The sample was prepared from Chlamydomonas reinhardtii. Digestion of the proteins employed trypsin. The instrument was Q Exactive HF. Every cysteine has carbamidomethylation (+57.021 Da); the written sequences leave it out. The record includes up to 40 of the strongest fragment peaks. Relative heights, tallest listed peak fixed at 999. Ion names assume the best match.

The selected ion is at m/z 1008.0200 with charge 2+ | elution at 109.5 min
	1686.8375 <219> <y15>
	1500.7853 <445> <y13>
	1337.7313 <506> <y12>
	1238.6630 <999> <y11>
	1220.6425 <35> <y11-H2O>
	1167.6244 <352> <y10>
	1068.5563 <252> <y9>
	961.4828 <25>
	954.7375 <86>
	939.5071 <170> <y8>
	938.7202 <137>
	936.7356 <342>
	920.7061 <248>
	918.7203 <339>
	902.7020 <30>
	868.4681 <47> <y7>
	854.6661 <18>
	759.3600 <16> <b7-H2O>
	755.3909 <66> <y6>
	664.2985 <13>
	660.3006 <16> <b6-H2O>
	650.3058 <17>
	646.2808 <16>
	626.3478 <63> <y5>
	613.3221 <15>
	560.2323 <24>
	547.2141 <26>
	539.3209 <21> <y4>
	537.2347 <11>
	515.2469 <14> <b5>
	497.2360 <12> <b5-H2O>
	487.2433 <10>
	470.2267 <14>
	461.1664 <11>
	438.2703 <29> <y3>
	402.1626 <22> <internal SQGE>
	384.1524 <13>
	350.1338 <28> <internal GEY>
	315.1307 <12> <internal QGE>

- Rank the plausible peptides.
  LSQGEYVAVEALESTYKK
Reliability: 0.99
Runners-up: nothing close

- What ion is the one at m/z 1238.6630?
  The ion at m/z 1238.6630 is y11, corresponding to the last 11 residues (AVEALESTYKK), charge 1+.

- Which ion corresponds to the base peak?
  That's y11 at m/z 1238.6630, in other words the last 11 residues (AVEALESTYKK), charge 1+.

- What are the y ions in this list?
  y3, y4, y5, y6, y7, y8, y9, y10, y11, y12, y13 and y15.

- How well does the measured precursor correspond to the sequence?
  With a calculated m/z of 1008.0202, the error comes to -0.2 ppm.